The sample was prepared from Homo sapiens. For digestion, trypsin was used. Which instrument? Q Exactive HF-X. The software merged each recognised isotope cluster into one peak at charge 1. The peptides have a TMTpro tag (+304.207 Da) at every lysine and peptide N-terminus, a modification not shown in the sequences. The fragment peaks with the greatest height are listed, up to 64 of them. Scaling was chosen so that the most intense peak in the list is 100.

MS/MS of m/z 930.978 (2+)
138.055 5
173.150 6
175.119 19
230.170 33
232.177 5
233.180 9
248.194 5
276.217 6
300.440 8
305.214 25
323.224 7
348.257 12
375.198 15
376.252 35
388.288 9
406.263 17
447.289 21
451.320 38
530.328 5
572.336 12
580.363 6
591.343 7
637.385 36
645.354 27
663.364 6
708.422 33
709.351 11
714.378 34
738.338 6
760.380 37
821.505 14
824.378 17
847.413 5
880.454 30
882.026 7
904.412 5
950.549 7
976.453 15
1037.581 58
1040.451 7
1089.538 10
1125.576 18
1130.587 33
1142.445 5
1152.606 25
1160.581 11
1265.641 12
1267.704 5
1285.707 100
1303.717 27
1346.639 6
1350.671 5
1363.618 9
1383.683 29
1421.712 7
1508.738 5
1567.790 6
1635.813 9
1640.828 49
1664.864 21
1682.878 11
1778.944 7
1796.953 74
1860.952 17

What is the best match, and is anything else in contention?
AAM(+15.99)DN(+0.98)SEIAGEK (0.99)

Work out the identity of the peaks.
y7+ at 1037.58; y1+ at 451.32; b5-CH4SO+ at 760.38; y3+ at 637.39; b1+ at 376.25; y4+ at 708.42; b4-CH4SO+ at 645.35; cleaved tag at 305.21; y8+ at 1152.61; b2+ at 447.29; b5+ at 824.38; precursor+ at 1860.95; b7-CH4SO+ at 976.45; y5+ at 821.51; a1+ at 348.26; b9-CH4SO+ at 1160.58; b4+ at 709.35; b8-CH4SO+ at 1089.54; y6+ at 950.55; y11-CH4SO+ at 1421.71; b7+ at 1040.45; b11-CH4SO+ at 1346.64; y2+ at 580.36; b6-CH4SO+ at 847.41; y10-CH4SO+ at 1350.67; b3-CH4SO+ at 530.33